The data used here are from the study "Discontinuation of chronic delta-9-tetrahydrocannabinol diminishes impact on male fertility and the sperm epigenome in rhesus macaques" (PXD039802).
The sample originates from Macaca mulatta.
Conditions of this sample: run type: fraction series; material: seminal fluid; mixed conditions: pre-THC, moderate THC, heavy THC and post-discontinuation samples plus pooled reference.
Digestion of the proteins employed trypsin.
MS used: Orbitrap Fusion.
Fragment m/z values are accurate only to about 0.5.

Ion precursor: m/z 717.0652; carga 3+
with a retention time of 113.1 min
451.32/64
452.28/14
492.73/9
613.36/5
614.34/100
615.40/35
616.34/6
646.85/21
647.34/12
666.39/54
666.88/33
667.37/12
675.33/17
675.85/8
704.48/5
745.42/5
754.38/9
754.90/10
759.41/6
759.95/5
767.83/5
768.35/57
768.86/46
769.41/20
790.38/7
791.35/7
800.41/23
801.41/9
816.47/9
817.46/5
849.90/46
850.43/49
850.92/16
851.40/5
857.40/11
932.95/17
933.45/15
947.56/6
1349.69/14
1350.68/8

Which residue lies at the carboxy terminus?
K, lysine.

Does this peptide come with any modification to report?
Yes: a TMTpro tag on the N-terminus and a TMTpro tag on K13.

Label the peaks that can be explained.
[(451.32, "y1"), (452.28, "y1 isotope"), (614.34, "y2"), (615.40, "y2 isotope"), (646.85, "b9++"), (666.39, "b10-H2O++"), (675.33, "b10++"), (768.35, "b11++"), (800.41, "y3"), (801.41, "y3 isotope"), (816.47, "b5"), (817.46, "b5 isotope"), (850.43, "b12++"), (857.40, "y4"), (947.56, "b6"), (1349.69, "b10"), (1350.68, "b10 isotope")]

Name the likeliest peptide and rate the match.
(tmtpro)-ITLALMEDTGWYK(tmtpro), probability 99%

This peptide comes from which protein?
Leishmanolysin-like peptidase (LMLN, H9H2M5), residues 402 to 414; it is shared, with other genes numbering 1.

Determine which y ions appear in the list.
y1, y2, y3 and y4.

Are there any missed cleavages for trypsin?
No site was missed.

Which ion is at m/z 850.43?
Identity of m/z 850.43: b12++ - the first 12 residues (ITLALMEDTGWY), charge 2+.